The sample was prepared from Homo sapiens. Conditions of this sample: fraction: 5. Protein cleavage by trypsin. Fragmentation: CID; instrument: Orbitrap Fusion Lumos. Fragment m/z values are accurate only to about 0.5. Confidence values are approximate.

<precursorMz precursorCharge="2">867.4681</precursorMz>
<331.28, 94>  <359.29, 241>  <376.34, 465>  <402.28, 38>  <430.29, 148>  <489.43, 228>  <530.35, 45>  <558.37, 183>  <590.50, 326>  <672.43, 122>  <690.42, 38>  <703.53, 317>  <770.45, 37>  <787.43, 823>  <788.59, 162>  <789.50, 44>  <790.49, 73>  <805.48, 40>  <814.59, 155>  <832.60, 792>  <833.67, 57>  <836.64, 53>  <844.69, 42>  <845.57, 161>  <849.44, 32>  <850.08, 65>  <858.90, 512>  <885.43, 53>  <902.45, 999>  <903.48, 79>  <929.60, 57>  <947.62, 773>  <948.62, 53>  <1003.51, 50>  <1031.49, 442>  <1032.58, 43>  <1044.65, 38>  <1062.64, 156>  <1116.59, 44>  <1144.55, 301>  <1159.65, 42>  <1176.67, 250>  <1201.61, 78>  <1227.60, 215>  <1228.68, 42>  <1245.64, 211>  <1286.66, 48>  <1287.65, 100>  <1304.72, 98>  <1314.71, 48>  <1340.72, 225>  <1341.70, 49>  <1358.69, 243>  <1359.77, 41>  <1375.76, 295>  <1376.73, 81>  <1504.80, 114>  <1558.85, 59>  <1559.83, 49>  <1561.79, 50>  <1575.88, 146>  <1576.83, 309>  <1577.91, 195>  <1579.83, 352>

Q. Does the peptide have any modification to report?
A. Yes, it has a TMT 6/10/11-plex tag on the N-terminus and a TMT 6/10/11-plex tag on K11.

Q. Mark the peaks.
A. {"376.34": "y1 +K[+229.1629]", "489.43": "y2 +I", "590.50": "y3 +T", "703.53": "y4 +L", "832.60": "y5 +E", "947.62": "y6 +D", "1062.64": "y7 +D", "1176.67": "y8 +N", "1304.72": "y9 +Q", "1375.76": "y10 +A", "359.29": "b1 +[+229.1629]-E", "430.29": "b2 +A", "558.37": "b3 +Q", "672.43": "b4 +N", "787.43": "b5 +D", "902.45": "b6 +D", "1031.49": "b7 +E", "1144.55": "b8 +L", "1245.64": "b9 +T", "1358.69": "b10 +I", "814.59": "y5-H2O", "929.60": "y6-H2O", "1044.65": "y7-H2O", "1159.65": "y8-NH3", "1286.66": "y9-H2O", "1287.65": "y9-NH3", "770.45": "b5-NH3", "885.43": "b6-NH3", "1227.60": "b9-H2O", "1340.72": "b10-H2O", "331.28": "a1", "402.28": "a2", "530.35": "a3", "1003.51": "a7", "1116.59": "a8", "858.90": "precursor-H2O++", "788.59": "b5 isotope", "833.67": "y5 isotope", "903.48": "b6 isotope", "948.62": "y6 isotope", "1032.58": "b7 isotope", "1359.77": "b10 isotope", "1376.73": "y10 isotope"}

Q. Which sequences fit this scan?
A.
* [+229.1629]-EAQNDDELTIK[+229.1629]: 0.99

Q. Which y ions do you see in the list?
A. y1, y2, y3, y4, y5, y6, y7, y8, y9 and y10.